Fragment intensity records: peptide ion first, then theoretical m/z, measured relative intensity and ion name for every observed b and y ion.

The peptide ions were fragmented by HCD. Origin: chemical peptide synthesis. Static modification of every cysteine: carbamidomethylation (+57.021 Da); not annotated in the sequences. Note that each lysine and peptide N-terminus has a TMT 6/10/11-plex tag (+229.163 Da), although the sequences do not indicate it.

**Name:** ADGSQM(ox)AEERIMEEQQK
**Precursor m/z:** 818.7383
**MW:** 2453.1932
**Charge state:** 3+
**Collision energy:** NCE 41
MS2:
301.207[281] <b1>
376.276[697] <y1>
416.234[999] <b2>
473.256[250] <b3>
504.334[312] <y2>
560.288[364] <b4>
632.393[354] <y3>
645.856[260] <y8++>
688.346[500] <b5>
710.377[354] <y9++>
761.435[281] <y4>
810.417[250] <y11++>
890.478[198] <y5>
1021.519[270] <y6>
1134.603[125] <y7>

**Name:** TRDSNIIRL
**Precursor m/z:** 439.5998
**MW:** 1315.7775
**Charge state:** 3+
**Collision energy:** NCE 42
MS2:
132.102[98] <y1>
244.163[197] <b2++>
288.203[966] <y2>
301.677[459] <b3++>
331.218[213] <b1>
345.193[147] <b4++>
401.287[999] <y3>
458.756[344] <b6++>
487.319[33] <b2>
493.791[33] <y8++>
514.371[197] <y4>
515.298[115] <b7++>
628.414[98] <y5>
689.378[33] <b4>
715.446[98] <y6>
803.421[213] <b5>
830.473[82] <y7>
916.505[33] <b6>

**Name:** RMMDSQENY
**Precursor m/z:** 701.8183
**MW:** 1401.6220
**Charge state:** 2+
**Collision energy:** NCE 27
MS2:
182.081[80] <y1>
296.124[100] <y2>
382.193[400] <b4++>
386.271[40] <b1>
425.167[40] <y3>
425.709[60] <b5++>
489.739[120] <b6++>
553.225[20] <y4>
554.260[639] <b7++>
611.281[999] <b8++>
640.257[90] <y5>
648.352[40] <b3>
763.379[390] <b4>
850.411[50] <b5>
978.470[120] <b6>
1107.512[250] <b7>
1221.555[80] <b8>

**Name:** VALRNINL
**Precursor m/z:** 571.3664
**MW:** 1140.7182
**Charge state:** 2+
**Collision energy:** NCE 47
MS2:
132.102[40] <y1>
246.145[90] <y2>
329.239[659] <b1>
335.234[340] <b4++>
392.256[220] <b5++>
400.276[999] <b2>
448.798[30] <b6++>
505.819[60] <b7++>
513.360[599] <b3>
629.373[80] <y5>
669.461[40] <b4>
742.457[50] <y6>
783.504[30] <b5>
813.494[110] <y7>

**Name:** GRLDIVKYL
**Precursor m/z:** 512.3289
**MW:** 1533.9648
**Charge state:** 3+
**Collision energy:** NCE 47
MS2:
132.102[20] <y1>
222.150[230] <b2++>
278.692[20] <b3++>
295.165[40] <y2>
336.206[999] <b4++>
392.748[60] <b5++>
443.293[40] <b2>
556.377[10] <b3>
652.423[70] <y3>
671.404[120] <b4>
751.492[40] <y4>
784.488[40] <b5>
864.576[20] <y5>
883.556[40] <b6>

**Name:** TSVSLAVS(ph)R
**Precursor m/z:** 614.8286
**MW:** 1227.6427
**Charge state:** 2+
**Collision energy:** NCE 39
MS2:
175.119[819] <y1>
331.218[270] <b1>
418.250[330] <b2>
517.318[420] <b3>
604.350[999] <b4>
717.434[719] <b5>
788.472[669] <b6>

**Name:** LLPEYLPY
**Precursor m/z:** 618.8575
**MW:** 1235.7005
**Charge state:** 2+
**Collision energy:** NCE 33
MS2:
182.081[10] <y1>
279.134[999] <y2>
343.254[80] <b1>
392.218[20] <y3>
456.338[270] <b2>
682.434[230] <b4>
845.497[460] <b5>
958.581[290] <b6>

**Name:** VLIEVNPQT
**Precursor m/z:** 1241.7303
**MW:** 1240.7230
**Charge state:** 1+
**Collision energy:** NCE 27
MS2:
329.239[70] <b1>
345.177[80] <y3>
442.323[130] <b2>
459.220[30] <y4>
555.407[220] <b3>
684.449[509] <b4>
783.518[599] <b5>
897.561[999] <b6>
913.499[10] <y8>
994.613[30] <b7>
1122.672[100] <b8>

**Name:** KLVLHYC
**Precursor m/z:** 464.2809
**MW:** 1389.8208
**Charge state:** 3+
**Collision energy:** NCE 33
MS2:
179.048[350] <y1>
294.218[20] <b1++>
342.112[260] <y2>
350.760[70] <b2++>
400.294[430] <b3++>
456.836[999] <b4++>
479.171[30] <y3>
525.365[619] <b5++>
587.428[10] <b1>
606.897[30] <b6++>
700.512[20] <b2>
799.581[50] <b3>
912.665[100] <b4>

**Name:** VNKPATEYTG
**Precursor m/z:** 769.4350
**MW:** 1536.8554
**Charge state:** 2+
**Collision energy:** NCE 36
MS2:
177.087[90] <y2>
329.239[220] <b1>
340.150[30] <y3>
443.282[120] <b2>
484.818[220] <b5++>
535.342[250] <b6++>
599.863[999] <b7++>
681.395[360] <b8++>
731.919[150] <b9++>
800.539[80] <b3>
968.629[20] <b5>
1069.677[10] <b6>
1095.588[30] <y8>
1198.720[30] <b7>
1209.631[50] <y9>

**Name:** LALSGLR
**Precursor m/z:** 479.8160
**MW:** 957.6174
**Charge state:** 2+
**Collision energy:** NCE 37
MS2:
175.119[899] <y1>
288.203[20] <y2>
343.254[310] <b1>
345.224[50] <y3>
414.291[460] <b2>
432.257[90] <y4>
527.375[350] <b3>
545.341[130] <y5>
614.407[310] <b4>
616.378[480] <y6>
671.429[999] <b5>
784.513[250] <b6>

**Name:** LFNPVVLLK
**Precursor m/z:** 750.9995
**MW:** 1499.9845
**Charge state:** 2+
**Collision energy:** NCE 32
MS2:
343.254[759] <b1>
376.276[539] <y1>
449.320[40] <y6++>
489.360[370] <y2>
490.323[549] <b2>
602.444[509] <y3>
604.366[999] <b3>
701.418[40] <b4>
701.512[290] <y4>
897.633[909] <y6>
899.555[310] <b6>
1011.676[320] <y7>
1012.639[300] <b7>
1125.723[160] <b8>
1158.745[310] <y8>

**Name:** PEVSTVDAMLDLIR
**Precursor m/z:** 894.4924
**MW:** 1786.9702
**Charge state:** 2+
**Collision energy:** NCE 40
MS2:
175.119[729] <y1>
288.203[90] <y2>
401.287[999] <y3>
456.266[569] <b2>
516.314[80] <y4>
555.334[220] <b3>
642.366[140] <b4>
743.414[180] <b5>
760.439[50] <y6>
831.476[759] <y7>
842.482[100] <b6>
946.503[70] <y8>
957.509[380] <b7>
1028.546[250] <b8>
1045.571[60] <y9>
1146.619[40] <y10>
1159.587[80] <b9>
1233.651[80] <y11>
1332.719[90] <y12>
1387.698[90] <b11>

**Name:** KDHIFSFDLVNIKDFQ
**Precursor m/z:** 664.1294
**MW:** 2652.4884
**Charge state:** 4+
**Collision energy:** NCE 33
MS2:
147.076[210] <y1>
294.145[50] <y2>
351.731[60] <b2++>
420.261[40] <b3++>
476.803[70] <b4++>
483.603[300] <b8+++>
521.297[80] <b9+++>
550.337[80] <b5++>
667.387[50] <b7++>
702.455[30] <b2>
724.901[999] <b8++>
749.115[80] <b13+++>
766.430[200] <y4>
781.443[559] <b9++>
787.458[200] <b14+++>
830.977[120] <b10++>
879.514[80] <y5>
887.998[160] <b11++>
976.528[40] <y14++>
993.557[170] <y6>